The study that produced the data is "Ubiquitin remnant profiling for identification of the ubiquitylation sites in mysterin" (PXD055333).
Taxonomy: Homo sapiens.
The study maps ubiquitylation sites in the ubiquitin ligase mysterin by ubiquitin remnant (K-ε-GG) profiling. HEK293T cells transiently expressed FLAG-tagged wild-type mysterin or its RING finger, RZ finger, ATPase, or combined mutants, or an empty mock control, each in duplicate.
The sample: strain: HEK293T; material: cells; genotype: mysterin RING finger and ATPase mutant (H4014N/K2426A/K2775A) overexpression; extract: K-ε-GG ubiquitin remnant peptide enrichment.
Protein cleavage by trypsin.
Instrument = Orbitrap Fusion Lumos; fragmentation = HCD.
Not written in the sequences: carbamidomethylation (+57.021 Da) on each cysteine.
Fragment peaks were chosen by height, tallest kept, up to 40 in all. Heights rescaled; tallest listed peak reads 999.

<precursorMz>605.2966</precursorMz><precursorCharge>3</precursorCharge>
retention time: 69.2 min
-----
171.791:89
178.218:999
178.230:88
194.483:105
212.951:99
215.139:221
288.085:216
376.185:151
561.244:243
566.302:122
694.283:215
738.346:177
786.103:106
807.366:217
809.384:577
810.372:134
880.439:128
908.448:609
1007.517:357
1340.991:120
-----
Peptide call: DLSHIGDAVVISCAK[GG]D 90%
Monoisotopic mass: 1812.8676 Da
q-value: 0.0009
Protein's organism: Homo sapiens
Measured neutral mass: 1812.868 Da
Cleavage: one end was not made by the enzyme
Stretches of unproven order: D1-I5, G6-D7, S12-A14, K15-D16
Explained peaks: 908.448 is b9, 809.384 is b8, 1007.517 is b10, 561.244 is internal SCAK[GG], 807.366 is y6, 694.283 is y5, 738.346 is b7, 376.185 is y2, 566.302 is b5